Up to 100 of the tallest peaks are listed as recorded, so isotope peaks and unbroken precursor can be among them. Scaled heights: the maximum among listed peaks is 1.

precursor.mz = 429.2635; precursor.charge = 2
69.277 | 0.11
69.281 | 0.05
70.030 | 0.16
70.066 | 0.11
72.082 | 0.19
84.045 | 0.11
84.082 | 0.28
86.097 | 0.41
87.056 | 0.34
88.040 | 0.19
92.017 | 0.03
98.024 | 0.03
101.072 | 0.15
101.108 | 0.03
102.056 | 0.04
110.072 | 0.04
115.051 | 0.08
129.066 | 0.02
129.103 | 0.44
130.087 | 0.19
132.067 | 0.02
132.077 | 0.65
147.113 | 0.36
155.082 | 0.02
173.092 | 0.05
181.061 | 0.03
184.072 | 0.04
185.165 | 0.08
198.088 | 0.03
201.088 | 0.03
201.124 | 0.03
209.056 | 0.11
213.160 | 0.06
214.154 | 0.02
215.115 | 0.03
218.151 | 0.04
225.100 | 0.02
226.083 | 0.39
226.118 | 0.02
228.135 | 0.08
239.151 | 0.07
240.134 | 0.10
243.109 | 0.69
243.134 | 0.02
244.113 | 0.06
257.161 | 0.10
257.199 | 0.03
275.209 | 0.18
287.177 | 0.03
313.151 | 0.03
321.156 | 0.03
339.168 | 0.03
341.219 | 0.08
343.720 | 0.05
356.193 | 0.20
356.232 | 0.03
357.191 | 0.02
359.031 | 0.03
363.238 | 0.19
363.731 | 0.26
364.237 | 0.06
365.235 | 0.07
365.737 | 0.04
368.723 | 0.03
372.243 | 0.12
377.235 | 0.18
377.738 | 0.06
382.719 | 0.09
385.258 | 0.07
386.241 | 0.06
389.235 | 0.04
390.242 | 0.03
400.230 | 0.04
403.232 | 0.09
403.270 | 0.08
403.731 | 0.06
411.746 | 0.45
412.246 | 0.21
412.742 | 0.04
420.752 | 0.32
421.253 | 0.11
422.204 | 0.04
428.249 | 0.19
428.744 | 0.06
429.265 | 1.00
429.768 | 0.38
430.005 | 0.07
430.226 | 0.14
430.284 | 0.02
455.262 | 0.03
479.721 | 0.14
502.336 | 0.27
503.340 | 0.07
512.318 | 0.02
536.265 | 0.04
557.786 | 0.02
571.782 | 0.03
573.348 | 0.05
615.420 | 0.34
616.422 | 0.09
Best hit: NQLVQKK
Confidence: very high
PTMs: none
Elemental formula: C37H68N12O11
Theoretical neutral mass: 856.5131 Da
Precursor error: -0.7 ppm
Order taken from the database: none
What each peak is:
ion	m/z
imm V	72.08
imm Q-NH3	84.05
imm K-NH3	84.08
imm L/I	86.10
a1	87.06
imm Q	101.07
imm K	101.11
y1-H2O	129.10
y1-NH3	130.09
y1	147.11
internal-LV-CO	185.17
internal-LV	213.16
a2	215.12
b2-H2O	225.10
b2-NH3	226.08
internal-VQ	228.14
b2	243.11
b2 isotope	244.11
internal-QK	257.16
y2-H2O	257.20
y2	275.21
b3-NH3	339.17
internal-QLV	341.22
b3	356.19
internal-VQK	356.23
y6-NH3++	363.73
y6++	372.24
y3-H2O	385.26
y3-NH3	386.24
y3	403.27
parent-NH3++	420.75
parent-NH3++ isotope	421.25
parent++	429.27
parent++ isotope	429.77
b4	455.26
y4	502.34
y4 isotope	503.34
y5	615.42
y5 isotope	616.42

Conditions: Source organism: Mus musculus. Sample conditions: material: primary hepatocytes; genotype: liver-specific Cluh knockout. For digestion, trypsin was used. Instrument: Q Exactive (fragmentation by HCD).